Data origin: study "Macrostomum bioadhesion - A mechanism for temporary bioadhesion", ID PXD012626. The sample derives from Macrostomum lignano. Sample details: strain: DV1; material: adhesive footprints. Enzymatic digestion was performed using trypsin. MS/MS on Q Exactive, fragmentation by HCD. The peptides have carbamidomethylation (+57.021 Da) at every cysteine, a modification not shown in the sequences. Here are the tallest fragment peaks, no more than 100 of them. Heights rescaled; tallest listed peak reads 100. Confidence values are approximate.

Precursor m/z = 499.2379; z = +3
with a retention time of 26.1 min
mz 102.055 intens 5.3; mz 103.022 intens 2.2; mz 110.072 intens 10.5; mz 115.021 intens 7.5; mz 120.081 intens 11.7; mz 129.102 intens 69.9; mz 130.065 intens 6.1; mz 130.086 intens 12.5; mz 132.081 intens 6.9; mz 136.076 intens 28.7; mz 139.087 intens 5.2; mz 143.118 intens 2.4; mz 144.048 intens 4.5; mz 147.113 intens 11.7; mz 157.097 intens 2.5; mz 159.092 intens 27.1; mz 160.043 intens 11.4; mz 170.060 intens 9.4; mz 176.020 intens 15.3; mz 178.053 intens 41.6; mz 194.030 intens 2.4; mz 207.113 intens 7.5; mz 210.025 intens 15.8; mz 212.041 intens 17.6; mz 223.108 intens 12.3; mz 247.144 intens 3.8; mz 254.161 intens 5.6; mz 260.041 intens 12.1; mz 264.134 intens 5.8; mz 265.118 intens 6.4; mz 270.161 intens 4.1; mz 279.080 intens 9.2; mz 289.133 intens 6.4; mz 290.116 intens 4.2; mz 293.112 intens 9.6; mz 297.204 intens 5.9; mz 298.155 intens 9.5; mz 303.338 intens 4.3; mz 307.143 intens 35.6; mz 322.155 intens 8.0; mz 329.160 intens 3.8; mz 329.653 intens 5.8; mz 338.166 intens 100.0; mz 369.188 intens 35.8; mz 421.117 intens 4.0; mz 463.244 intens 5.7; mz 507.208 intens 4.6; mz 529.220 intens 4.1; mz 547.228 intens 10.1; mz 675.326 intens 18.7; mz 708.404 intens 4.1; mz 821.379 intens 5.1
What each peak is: 338.17: y5++, 129.10: y1-H2O, 369.19: DPR internal, 307.14: y2, 136.08: imm Y, 159.09: imm W, 675.33: y5, 130.09: y1-NH3, 147.11: y1, 298.16: b2-NH3, 289.13: y2-H2O, 329.65: y5-NH3++, 102.06: imm E, 821.38: b6, 507.21: YEVD internal, 290.12: y2-NH3, 529.22: PRDC internal, 329.16: y5-H2O++
Top candidate: KWYEVDPRDCK
Assignment confidence: 90%
Runners-up: none found
Modified residues: only the fixed ones
Elemental formula: C66H98N18O20S
Monoisotopic mass: 1494.6925 Da
Bonds covered: 3 of 10
Precursor neutral mass: 1494.692 Da
Residues whose order the peaks leave open: K1-D6, P7-D9